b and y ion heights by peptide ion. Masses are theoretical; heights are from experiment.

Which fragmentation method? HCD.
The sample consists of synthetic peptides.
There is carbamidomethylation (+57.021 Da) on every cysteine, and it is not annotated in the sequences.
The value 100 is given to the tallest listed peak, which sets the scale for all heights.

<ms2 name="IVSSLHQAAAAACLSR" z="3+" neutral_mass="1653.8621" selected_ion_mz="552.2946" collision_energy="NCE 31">
<data>
  <pt moz="175.119" i="16" ion="y1"/>
  <pt moz="213.160" i="32" ion="b2"/>
  <pt moz="262.151" i="4" ion="y2"/>
  <pt moz="268.136" i="4" ion="y4 2+"/>
  <pt moz="375.235" i="8" ion="y3"/>
  <pt moz="418.735" i="4" ion="b8 2+"/>
  <pt moz="454.253" i="5" ion="b9 2+"/>
  <pt moz="525.291" i="5" ion="b11 2+"/>
  <pt moz="535.266" i="30" ion="y4"/>
  <pt moz="578.288" i="21" ion="y11 2+"/>
  <pt moz="606.303" i="24" ion="y5"/>
  <pt moz="634.830" i="10" ion="y12 2+"/>
  <pt moz="677.340" i="27" ion="y6"/>
  <pt moz="678.346" i="17" ion="y13 2+"/>
  <pt moz="721.862" i="100" ion="y14 2+"/>
  <pt moz="748.377" i="28" ion="y7"/>
  <pt moz="771.396" i="47" ion="y15 2+"/>
  <pt moz="819.414" i="18" ion="y8"/>
  <pt moz="890.451" i="26" ion="y9"/>
  <pt moz="907.500" i="6" ion="b9"/>
  <pt moz="1018.510" i="17" ion="y10"/>
</data>
</ms2>

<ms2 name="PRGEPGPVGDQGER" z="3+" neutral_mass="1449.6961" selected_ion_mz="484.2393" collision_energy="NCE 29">
<data>
  <pt moz="175.119" i="10" ion="y1"/>
  <pt moz="269.143" i="5" ion="b5 2+"/>
  <pt moz="297.653" i="15" ion="b6 2+"/>
  <pt moz="346.180" i="84" ion="b7 2+"/>
  <pt moz="361.183" i="10" ion="y3"/>
  <pt moz="395.714" i="12" ion="b8 2+"/>
  <pt moz="424.225" i="6" ion="b9 2+"/>
  <pt moz="429.209" i="35" ion="y8 2+"/>
  <pt moz="440.225" i="14" ion="b4"/>
  <pt moz="481.738" i="6" ion="b10 2+"/>
  <pt moz="489.242" i="22" ion="y4"/>
  <pt moz="506.246" i="8" ion="y10 2+"/>
  <pt moz="574.278" i="6" ion="b12 2+"/>
  <pt moz="594.299" i="100" ion="b6"/>
  <pt moz="599.278" i="6" ion="y12 2+"/>
  <pt moz="604.269" i="16" ion="y5"/>
  <pt moz="661.290" i="100" ion="y6"/>
  <pt moz="760.358" i="27" ion="y7"/>
  <pt moz="790.421" i="6" ion="b8"/>
</data>
</ms2>

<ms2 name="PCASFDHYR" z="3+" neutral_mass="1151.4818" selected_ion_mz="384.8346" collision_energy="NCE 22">
<data>
  <pt moz="175.119" i="13" ion="y1"/>
  <pt moz="238.124" i="30" ion="y3 2+"/>
  <pt moz="258.091" i="15" ion="b2"/>
  <pt moz="295.638" i="5" ion="y4 2+"/>
  <pt moz="329.128" i="5" ion="b3"/>
  <pt moz="338.182" i="24" ion="y2"/>
  <pt moz="369.172" i="9" ion="y5 2+"/>
  <pt moz="408.161" i="10" ion="b7 2+"/>
  <pt moz="412.688" i="15" ion="y6 2+"/>
  <pt moz="416.160" i="10" ion="b4"/>
  <pt moz="448.206" i="58" ion="y7 2+"/>
  <pt moz="475.241" i="26" ion="y3"/>
  <pt moz="528.222" i="100" ion="y8 2+"/>
  <pt moz="590.268" i="16" ion="y4"/>
  <pt moz="678.255" i="11" ion="b6"/>
  <pt moz="737.337" i="8" ion="y5"/>
  <pt moz="824.369" i="17" ion="y6"/>
</data>
</ms2>

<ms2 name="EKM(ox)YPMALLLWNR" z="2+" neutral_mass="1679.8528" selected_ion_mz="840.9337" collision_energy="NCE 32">
<data>
  <pt moz="175.119" i="13" ion="y1"/>
  <pt moz="258.145" i="10" ion="b2"/>
  <pt moz="289.162" i="4" ion="y2"/>
  <pt moz="405.180" i="9" ion="b3"/>
  <pt moz="475.241" i="9" ion="y3"/>
  <pt moz="557.315" i="4" ion="y9 2+"/>
  <pt moz="568.244" i="4" ion="b4"/>
  <pt moz="588.325" i="8" ion="y4"/>
  <pt moz="701.409" i="9" ion="y5"/>
  <pt moz="776.412" i="3" ion="y12 2+"/>
  <pt moz="814.493" i="9" ion="y6"/>
  <pt moz="885.531" i="8" ion="y7"/>
  <pt moz="1016.571" i="7" ion="y8"/>
  <pt moz="1113.624" i="100" ion="y9"/>
  <pt moz="1276.687" i="32" ion="y10"/>
  <pt moz="1423.723" i="6" ion="y11"/>
  <pt moz="1506.748" i="2" ion="b12"/>
</data>
</ms2>

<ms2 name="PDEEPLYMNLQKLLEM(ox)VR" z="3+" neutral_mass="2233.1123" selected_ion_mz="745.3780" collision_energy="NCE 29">
<data>
  <pt moz="175.119" i="6" ion="y1"/>
  <pt moz="213.087" i="33" ion="b2"/>
  <pt moz="274.187" i="1" ion="y2"/>
  <pt moz="342.130" i="28" ion="b3"/>
  <pt moz="421.223" i="4" ion="y3"/>
  <pt moz="452.768" i="3" ion="y7 2+"/>
  <pt moz="471.172" i="43" ion="b4"/>
  <pt moz="516.797" i="1" ion="y8 2+"/>
  <pt moz="550.265" i="9" ion="y4"/>
  <pt moz="568.225" i="3" ion="b5"/>
  <pt moz="573.339" i="2" ion="y9 2+"/>
  <pt moz="630.361" i="5" ion="y10 2+"/>
  <pt moz="663.349" i="14" ion="y5"/>
  <pt moz="681.309" i="6" ion="b6"/>
  <pt moz="695.881" i="9" ion="y11 2+"/>
  <pt moz="776.433" i="17" ion="y6"/>
  <pt moz="777.413" i="19" ion="y12 2+"/>
  <pt moz="786.392" i="1" ion="b13 2+"/>
  <pt moz="833.955" i="6" ion="y13 2+"/>
  <pt moz="844.372" i="8" ion="b7"/>
  <pt moz="882.481" i="100" ion="y14 2+"/>
  <pt moz="904.528" i="13" ion="y7"/>
  <pt moz="907.456" i="1" ion="b15 2+"/>
  <pt moz="947.002" i="12" ion="y15 2+"/>
  <pt moz="975.413" i="4" ion="b8"/>
  <pt moz="1011.524" i="18" ion="y16 2+"/>
  <pt moz="1032.587" i="9" ion="y8"/>
  <pt moz="1069.037" i="21" ion="y17 2+"/>
  <pt moz="1089.456" i="3" ion="b9"/>
  <pt moz="1145.671" i="3" ion="y9"/>
  <pt moz="1202.540" i="1" ion="b10"/>
  <pt moz="1259.714" i="4" ion="y10"/>
  <pt moz="1330.598" i="1" ion="b11"/>
  <pt moz="1390.755" i="4" ion="y11"/>
  <pt moz="1458.693" i="1" ion="b12"/>
  <pt moz="1553.818" i="2" ion="y12"/>
</data>
</ms2>

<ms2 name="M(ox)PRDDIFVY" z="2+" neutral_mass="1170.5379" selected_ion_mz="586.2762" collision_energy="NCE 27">
<data>
  <pt moz="182.081" i="49" ion="y1"/>
  <pt moz="281.150" i="17" ion="y2"/>
  <pt moz="372.671" i="4" ion="b6 2+"/>
  <pt moz="446.205" i="10" ion="b7 2+"/>
  <pt moz="495.739" i="4" ion="b8 2+"/>
  <pt moz="631.250" i="8" ion="b5"/>
  <pt moz="744.334" i="42" ion="b6"/>
  <pt moz="891.403" i="100" ion="b7"/>
  <pt moz="990.471" i="31" ion="b8"/>
</data>
</ms2>